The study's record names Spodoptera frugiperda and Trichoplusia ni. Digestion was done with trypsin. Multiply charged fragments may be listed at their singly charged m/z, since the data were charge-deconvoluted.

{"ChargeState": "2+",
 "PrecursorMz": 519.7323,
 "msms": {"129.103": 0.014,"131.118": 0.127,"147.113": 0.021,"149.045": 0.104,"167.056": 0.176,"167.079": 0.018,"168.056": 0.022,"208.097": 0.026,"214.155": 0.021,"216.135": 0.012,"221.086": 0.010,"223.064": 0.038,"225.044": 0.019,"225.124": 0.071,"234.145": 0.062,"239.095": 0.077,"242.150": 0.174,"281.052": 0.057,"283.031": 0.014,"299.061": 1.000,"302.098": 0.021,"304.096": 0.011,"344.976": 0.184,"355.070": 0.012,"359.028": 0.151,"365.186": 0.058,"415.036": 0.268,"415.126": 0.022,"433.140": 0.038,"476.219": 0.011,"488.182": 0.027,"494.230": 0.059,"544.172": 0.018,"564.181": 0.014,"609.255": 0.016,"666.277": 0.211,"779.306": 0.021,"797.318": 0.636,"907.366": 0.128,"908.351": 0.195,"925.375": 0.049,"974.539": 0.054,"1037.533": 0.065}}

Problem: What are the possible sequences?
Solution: LQMGDEMSK
Match probability: 0.99

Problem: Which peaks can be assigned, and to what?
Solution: 129.103: y1-H2O+ | 147.113: y1+ | 214.155: a2+ | 216.135: y2-H2O+ | 225.124: b2-NH3+ | 234.145: y2+ | 242.150: b2+ | 302.098: internal GDE | 304.096: internal MGD | 365.186: y3+ | 433.140: internal MGDE | 476.219: y4-H2O+ | 494.230: y4+ | 609.255: y5+ | 666.277: y6+ | 779.306: y7-H2O+ | 797.318: y7+ | 907.366: y8-H2O+ | 908.351: y8-NH3+ | 925.375: y8+

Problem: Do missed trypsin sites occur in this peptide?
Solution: No missed cleavages.

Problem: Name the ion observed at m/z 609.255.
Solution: mz=609.255; ion=y5+; description=the last 5 residues (DEMSK), charge 1+

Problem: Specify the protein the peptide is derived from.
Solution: Coactosin-like protein (LOC118277566, A0A9R0EY53, Spodoptera frugiperda), residues 131 to 139; number of other genes with the same peptide: 2.